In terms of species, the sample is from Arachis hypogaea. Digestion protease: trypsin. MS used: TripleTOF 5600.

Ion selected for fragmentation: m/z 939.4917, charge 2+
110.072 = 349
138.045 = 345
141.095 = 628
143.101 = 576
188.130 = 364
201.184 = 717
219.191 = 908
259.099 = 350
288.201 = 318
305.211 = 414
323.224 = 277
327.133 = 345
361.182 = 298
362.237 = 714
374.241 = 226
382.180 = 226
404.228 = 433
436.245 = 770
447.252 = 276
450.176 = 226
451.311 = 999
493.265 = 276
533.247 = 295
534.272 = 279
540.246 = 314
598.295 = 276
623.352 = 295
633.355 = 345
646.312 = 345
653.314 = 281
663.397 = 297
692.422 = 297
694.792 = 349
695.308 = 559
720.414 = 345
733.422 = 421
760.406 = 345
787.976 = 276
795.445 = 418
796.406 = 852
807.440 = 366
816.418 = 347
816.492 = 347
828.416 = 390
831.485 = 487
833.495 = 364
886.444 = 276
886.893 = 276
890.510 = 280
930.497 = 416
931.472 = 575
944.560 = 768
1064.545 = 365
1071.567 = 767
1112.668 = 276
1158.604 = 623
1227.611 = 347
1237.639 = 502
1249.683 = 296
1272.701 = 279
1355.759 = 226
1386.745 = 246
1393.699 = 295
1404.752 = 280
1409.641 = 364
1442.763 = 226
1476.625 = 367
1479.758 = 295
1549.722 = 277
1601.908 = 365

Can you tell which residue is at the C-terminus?
Arginine, i.e. R.

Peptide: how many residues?
Residue count: 15.

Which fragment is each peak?
288.20	y2 +IR
760.41	y7
1071.57	y10 +PLT
1158.60	y11 +S
1442.76	y14 +GNI
436.25	b1 +[+304.2054]-M
493.27	b2 +G
720.41	b4 +NI
807.44	b5 +S
1404.75	b11
1386.75	b11-H2O
930.50	prec-H2O^2
305.21	whole tag

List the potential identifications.
[+304.2054]-MGNISPLTGTQGEIR (confidence 99%)